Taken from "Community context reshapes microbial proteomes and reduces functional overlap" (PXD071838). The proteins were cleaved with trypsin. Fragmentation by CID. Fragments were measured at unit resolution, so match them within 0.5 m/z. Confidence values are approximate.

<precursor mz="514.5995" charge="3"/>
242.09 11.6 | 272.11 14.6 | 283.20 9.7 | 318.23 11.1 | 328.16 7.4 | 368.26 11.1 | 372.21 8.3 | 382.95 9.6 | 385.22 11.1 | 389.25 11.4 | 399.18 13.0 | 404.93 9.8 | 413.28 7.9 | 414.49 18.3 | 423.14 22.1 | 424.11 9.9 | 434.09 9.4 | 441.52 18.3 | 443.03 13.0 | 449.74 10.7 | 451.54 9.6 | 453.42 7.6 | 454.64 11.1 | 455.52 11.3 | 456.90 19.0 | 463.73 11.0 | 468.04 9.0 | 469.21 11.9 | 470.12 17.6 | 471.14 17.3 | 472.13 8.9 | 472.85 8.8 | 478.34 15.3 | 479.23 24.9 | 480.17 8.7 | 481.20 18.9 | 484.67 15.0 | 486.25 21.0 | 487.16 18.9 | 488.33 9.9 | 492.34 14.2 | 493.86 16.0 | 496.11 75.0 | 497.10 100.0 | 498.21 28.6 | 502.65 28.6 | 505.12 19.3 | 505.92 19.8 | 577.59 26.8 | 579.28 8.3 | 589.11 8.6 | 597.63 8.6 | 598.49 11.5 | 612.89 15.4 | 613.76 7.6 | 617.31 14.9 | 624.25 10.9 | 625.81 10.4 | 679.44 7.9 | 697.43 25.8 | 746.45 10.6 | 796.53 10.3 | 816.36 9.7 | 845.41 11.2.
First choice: YGYTIVVEDLAGNK, 99%
Mods: none; Monoisotopic mass: 1540.7773 Da; Error: -0.4 ppm; Share of listed intensity explained: 16%; Cleavages seen: 6 of 13; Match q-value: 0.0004; Organism: Butyrivibrio fibrisolvens
Fragment ions: 318.23: y3 | 389.25: y4 | 617.31: y6 | 746.45: y7 | 845.41: y8 | 472.85: y9(2+) | 598.49: b5 | 697.43: b6 | 796.53: b7 | 577.59: b10(2+) | 612.89: b11(2+) | 679.44: b6-H2O